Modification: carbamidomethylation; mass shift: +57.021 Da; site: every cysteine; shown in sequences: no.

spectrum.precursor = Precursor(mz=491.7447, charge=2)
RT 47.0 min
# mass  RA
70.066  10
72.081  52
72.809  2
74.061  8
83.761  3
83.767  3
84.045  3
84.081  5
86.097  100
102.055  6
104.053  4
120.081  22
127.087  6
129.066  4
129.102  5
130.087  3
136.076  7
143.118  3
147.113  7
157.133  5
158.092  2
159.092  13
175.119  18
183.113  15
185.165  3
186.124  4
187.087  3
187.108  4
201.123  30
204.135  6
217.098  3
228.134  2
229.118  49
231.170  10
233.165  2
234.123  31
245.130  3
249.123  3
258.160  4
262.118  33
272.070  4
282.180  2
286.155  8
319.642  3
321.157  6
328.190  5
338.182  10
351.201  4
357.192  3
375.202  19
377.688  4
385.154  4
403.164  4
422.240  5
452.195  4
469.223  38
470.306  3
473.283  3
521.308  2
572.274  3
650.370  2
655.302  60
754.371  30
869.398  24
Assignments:
175.12,y1
338.18,y2
469.22,y3
655.30,y4
754.37,y5
377.69,y5 2+
869.40,y6
229.12,b2
328.19,b3
158.09,y1-NH3
321.16,y2-NH3
452.20,y3-NH3
319.64,y4-NH3 2+
201.12,a2
258.16,VW-CO internal
286.16,VW internal
72.08,imm(V)
86.10,imm(L/I)
104.05,imm(M)
136.08,imm(Y)
159.09,imm(W)
Match: LDVWMYR
Estimated probability: 0.99
PTMs: none
Calculated mass: 981.4742 Da
Mass error: +0.6 ppm
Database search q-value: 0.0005
Precursor neutral mass: 981.475 Da
Order not fixed by the main ion series: none

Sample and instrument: Sample: Psylliodes chrysocephalus. The sample: material: whole body, adult females (pool of 4). Proteins were subjected to digestion with trypsin. Instrument = Q Exactive; fragmentation = HCD.